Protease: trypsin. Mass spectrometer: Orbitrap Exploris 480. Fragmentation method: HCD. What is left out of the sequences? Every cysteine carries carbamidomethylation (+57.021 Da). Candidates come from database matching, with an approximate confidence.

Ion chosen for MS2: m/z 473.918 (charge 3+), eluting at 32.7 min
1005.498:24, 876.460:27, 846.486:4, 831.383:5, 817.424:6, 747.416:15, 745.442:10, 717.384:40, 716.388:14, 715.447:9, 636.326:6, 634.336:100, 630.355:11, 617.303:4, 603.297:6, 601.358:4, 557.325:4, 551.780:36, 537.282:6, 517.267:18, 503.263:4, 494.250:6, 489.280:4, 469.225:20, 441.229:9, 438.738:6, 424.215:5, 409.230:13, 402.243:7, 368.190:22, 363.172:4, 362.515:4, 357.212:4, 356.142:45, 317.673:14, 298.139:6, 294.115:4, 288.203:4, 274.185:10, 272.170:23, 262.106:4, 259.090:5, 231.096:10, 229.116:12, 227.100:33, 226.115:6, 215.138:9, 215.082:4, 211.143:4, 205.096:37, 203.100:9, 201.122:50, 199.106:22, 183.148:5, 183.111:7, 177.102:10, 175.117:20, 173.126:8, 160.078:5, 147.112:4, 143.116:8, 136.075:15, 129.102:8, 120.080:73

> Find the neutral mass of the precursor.
(m/z − 1.00728) × 3 = 1418.732 Da.

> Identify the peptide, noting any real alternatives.
FGLPEELPQHPR (prob. 99%)

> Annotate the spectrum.
634.336 -> y5 | 120.080 -> imm. F | 356.142 -> internal PEE | 205.096 -> b2 | 551.780 -> y9(2+) | 227.100 -> internal PE | 876.460 -> y7 | 1005.498 -> y8 | 272.170 -> y2 | 368.190 -> y9(3+) | 199.106 -> internal PE-CO | 175.117 -> y1 | 469.225 -> internal LPEE | 747.416 -> y6 | 317.673 -> y5(2+) | 409.230 -> y3 | 231.096 -> internal EE-CO | 177.102 -> a2 | 494.250 -> y8-H2O(2+) | 537.282 -> y4 | 438.738 -> y7(2+) | 226.115 -> internal PQ | 259.090 -> internal EE | 183.148 -> internal LP-CO | 363.172 -> internal PQH | 503.263 -> y8(2+) | 211.143 -> internal LP | 617.303 -> y5-NH3